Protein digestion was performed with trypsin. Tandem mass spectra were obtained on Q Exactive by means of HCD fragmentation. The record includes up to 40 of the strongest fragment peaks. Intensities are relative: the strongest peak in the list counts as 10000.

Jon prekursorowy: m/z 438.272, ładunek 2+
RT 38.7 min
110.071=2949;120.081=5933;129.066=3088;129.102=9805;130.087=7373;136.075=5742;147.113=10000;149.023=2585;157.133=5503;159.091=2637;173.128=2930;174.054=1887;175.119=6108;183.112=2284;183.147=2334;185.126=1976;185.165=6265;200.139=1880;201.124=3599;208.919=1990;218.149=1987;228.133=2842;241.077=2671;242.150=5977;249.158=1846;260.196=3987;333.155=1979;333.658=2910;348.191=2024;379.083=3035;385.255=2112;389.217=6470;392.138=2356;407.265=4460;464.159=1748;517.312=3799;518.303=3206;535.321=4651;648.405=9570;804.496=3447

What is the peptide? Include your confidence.
AGVIQFIK [0.99]

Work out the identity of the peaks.
120.081: immonium F | 129.066: b2 | 129.102: y1-H2O | 130.087: y1-NH3 | 147.113: y1 | 200.139: a3 | 228.133: b3 | 260.196: y2 | 389.217: internal IQF | 407.265: y3 | 517.312: y4-H2O | 518.303: y4-NH3 | 535.321: y4 | 648.405: y5 | 804.496: y7

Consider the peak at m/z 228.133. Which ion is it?
Ion: b3. m/z: 228.133. Corresponds to the first 3 residues (AGV), charge 1+.

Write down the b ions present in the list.
b2 and b3.